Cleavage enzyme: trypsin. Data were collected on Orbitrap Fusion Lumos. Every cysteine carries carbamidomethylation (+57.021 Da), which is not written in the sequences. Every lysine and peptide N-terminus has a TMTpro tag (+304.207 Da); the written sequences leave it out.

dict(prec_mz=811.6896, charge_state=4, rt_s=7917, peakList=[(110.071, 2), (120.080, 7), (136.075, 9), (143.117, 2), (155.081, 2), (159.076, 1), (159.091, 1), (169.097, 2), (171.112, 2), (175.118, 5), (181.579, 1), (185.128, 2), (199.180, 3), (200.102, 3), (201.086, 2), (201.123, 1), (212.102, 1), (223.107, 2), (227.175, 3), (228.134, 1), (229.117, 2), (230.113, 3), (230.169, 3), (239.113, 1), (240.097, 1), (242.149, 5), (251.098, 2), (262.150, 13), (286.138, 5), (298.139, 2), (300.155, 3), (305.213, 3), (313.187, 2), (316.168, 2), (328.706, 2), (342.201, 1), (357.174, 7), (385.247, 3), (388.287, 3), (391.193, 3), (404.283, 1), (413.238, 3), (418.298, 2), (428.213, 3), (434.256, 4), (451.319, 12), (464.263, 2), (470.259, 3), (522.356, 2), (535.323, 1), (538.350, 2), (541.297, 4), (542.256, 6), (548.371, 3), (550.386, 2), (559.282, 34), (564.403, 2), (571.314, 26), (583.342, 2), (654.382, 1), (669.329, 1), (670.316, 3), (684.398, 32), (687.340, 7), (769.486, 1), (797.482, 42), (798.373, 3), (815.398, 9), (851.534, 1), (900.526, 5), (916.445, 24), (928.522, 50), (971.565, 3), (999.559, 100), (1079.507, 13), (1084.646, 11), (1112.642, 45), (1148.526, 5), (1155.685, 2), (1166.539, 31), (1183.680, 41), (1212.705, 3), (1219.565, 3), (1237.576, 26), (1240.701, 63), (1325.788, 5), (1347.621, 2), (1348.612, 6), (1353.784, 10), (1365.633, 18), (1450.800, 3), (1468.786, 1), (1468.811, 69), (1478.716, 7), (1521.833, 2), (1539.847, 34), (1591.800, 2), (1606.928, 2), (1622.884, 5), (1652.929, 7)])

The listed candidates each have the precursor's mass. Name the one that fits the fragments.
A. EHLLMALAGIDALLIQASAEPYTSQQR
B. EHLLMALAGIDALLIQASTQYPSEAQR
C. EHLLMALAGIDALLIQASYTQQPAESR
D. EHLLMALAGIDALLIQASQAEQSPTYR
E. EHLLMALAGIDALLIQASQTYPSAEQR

EHLLMALAGIDALLIQASYTQQPAESR (C).

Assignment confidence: almost certain
Peak identities: 175.12 = y1 | 262.15 = y2 | 391.19 = y3 | 559.28 = y5 | 687.34 = y6 | 815.40 = y7 | 916.45 = y8 | 1079.51 = y9 | 1166.54 = y10 | 1237.58 = y11 | 1365.63 = y12 | 1478.72 = y13 | 1591.80 = y14 | 434.26 = b1 | 571.31 = b2 | 684.40 = b3 | 797.48 = b4 | 928.52 = b5 | 999.56 = b6 | 1112.64 = b7 | 1183.68 = b8 | 1240.70 = b9 | 1353.78 = b10 | 1468.81 = b11 | 1539.85 = b12 | 1652.93 = b13 | 223.11 = y4-NH3++ | 542.26 = y5-NH3 | 669.33 = y6-H2O | 670.32 = y6-NH3 | 798.37 = y7-NH3 | 1148.53 = y10-H2O | 1219.57 = y11-H2O | 1347.62 = y12-H2O | 1348.61 = y12-NH3 | 583.34 = b8-H2O++ | 1450.80 = b11-H2O | 1521.83 = b12-H2O | 769.49 = a4 | 900.53 = a5 | 971.57 = a6 | 1084.65 = a7 | 1155.69 = a8 | 1212.71 = a9 | 1325.79 = a10 | 143.12 = internal GI-CO | 159.08 = internal AS | 169.10 = internal PA | 171.11 = internal GI | 185.13 = internal AL | 199.18 = internal LL-CO | 200.10 = internal QA | 201.09 = internal AE | 201.12 = internal ID-CO | 212.10 = internal TQ-H2O | 227.18 = internal LL | 229.12 = internal ID | 230.11 = internal TQ | 242.15 = internal IQ | 286.14 = internal GID | 298.14 = internal PAE | 300.16 = internal IDA | 313.19 = internal IQA | 316.17 = internal LMA | 357.17 = internal AGID | 413.24 = internal IDAL | 110.07 = imm H | 136.08 = imm Y | 305.21 = intact tag